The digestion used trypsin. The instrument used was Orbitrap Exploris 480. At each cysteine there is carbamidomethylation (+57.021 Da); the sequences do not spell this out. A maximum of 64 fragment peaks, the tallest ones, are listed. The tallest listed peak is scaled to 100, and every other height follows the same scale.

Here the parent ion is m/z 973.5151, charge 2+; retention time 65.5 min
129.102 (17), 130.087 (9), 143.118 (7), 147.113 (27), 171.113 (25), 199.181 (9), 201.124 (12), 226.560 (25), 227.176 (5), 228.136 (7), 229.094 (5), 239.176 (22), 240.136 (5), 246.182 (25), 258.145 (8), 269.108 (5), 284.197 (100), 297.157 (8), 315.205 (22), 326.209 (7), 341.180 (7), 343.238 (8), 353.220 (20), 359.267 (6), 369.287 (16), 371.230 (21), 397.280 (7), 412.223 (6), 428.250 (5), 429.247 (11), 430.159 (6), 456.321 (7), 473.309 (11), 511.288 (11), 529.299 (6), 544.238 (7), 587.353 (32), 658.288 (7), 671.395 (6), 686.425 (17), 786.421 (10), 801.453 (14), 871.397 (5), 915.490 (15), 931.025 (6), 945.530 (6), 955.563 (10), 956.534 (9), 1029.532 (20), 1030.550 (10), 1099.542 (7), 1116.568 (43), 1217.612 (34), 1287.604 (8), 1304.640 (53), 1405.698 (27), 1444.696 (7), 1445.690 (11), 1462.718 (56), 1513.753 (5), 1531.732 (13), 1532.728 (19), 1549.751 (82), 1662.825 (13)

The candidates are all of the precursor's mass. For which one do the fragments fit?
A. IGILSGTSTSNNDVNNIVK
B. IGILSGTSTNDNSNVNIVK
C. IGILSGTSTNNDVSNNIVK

The answer is A.

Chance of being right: 0.99
What each peak is:
284.197	b3
1549.751	y15
1462.718	y14
1304.640	y12
1116.568	y10
1217.612	y11
587.353	y5
147.113	y1
1405.698	y13
171.113	b2
246.182	y2
371.230	internal GILS
1029.532	y9
1532.728	y15-NH3
686.425	y6
129.102	y1-H2O
369.287	a4
915.490	y8
801.453	y7
1531.732	y15-H2O
1662.825	y16
201.124	internal LS
473.309	y4
1445.690	y14-NH3
199.181	internal IL-CO
130.087	y1-NH3
258.145	internal LSG
228.136	internal NI
143.118	a2
397.280	b4
1444.696	y14-H2O
1099.542	y10-NH3
359.267	y3
227.176	internal IL
240.136	internal LSG-H2O
229.094	internal NN